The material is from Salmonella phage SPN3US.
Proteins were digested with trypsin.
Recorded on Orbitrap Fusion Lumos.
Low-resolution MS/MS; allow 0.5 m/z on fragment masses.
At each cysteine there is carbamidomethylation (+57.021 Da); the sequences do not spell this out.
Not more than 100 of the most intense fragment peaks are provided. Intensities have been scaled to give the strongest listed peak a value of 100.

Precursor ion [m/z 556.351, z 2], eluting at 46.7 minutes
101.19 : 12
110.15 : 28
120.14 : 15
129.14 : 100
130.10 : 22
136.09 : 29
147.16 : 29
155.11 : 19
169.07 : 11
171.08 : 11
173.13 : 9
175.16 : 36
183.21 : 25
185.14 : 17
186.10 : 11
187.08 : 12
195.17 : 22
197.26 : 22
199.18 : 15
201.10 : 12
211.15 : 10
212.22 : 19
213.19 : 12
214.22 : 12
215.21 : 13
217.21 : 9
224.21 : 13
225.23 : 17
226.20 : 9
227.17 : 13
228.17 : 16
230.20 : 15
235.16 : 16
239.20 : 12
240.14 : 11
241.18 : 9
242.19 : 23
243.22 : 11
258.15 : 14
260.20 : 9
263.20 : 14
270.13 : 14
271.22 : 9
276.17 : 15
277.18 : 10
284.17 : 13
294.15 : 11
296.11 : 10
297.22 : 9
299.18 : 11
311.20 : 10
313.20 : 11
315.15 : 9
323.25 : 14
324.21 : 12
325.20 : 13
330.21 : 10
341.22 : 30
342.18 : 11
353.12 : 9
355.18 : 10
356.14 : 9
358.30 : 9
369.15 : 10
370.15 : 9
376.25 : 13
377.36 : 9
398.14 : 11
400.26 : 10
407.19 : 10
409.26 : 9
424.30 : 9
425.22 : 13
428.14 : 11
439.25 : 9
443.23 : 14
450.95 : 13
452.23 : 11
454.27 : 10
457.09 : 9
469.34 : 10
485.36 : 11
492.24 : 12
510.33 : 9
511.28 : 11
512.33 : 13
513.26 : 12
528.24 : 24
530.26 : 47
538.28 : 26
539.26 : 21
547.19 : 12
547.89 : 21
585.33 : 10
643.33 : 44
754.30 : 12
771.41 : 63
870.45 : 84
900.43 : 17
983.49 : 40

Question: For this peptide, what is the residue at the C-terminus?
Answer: R, that is, arginine.

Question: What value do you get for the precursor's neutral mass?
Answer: 1110.687 Da, the result of (m/z minus 1.00728) times 2.

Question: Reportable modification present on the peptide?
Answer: The answer is no.

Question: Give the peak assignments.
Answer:
* 175.16 = y1
* 224.21 = b2-H2O
* 242.19 = b2
* 270.13 = y2-H2O
* 313.20 = a3
* 323.25 = b3-H2O
* 341.22 = b3
* 452.23 = b4-NH3
* 469.34 = b4
* 530.26 = y5
* 643.33 = y6
* 771.41 = y7
* 870.45 = y8
* 983.49 = y9

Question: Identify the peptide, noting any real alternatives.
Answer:
1) KLVQIGNALR | 0.99

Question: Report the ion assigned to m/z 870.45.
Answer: Identity of m/z 870.45: y8 - the last 8 residues (VQIGNALR), charge 1+.

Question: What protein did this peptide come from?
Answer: Uncharacterized protein (SPN3US_0021, G5DEB4), residues 77 to 86.

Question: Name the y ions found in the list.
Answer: y1, y5, y6, y7, y8 and y9.

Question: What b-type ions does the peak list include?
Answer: b2, b3 and b4.